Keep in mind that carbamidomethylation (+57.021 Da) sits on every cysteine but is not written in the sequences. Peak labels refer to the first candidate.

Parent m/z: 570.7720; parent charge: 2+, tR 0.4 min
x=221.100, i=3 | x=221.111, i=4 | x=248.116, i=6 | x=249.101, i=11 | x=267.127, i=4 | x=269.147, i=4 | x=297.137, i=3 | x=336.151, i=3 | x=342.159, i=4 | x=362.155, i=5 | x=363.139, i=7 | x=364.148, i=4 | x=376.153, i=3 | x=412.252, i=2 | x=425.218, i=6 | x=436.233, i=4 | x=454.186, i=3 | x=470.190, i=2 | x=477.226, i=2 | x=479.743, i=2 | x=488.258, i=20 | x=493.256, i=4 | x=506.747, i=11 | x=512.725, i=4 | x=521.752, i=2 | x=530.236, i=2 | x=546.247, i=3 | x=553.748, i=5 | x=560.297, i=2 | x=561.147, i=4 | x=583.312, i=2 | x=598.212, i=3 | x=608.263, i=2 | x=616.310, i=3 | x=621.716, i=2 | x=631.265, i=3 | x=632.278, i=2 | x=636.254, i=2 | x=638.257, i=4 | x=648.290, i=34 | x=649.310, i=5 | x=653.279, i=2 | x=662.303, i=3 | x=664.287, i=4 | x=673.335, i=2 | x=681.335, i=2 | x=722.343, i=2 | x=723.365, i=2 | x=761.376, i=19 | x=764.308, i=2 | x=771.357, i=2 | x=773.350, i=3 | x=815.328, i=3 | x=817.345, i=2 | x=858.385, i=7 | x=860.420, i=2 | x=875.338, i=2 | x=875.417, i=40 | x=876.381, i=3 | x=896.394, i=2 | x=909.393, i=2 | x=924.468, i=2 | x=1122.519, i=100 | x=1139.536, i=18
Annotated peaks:
488.258 → y4
648.290 → y5
761.376 → y6
875.417 → y7
506.747 → y8^2
493.256 → b4
653.279 → b5
909.393 → b7
631.265 → y5-17
858.385 → y7-17
248.116 → b2-18
249.101 → b2-17
362.155 → b3-18
363.139 → b3-17
636.254 → b5-17
764.308 → b6-17
Putative peptide: QHNICQQGR
Estimated confidence: 50%
Alternative assignments: QHNLCQQGR (confidence 50%)
Mass alone cannot separate the I and L versions.
Measured neutral mass: 1139.529 Da

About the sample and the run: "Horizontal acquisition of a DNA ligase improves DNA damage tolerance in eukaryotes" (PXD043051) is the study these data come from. The sample analysed here came from Adineta vaga. The sample was digested using trypsin. Instrument used: timsTOF Pro.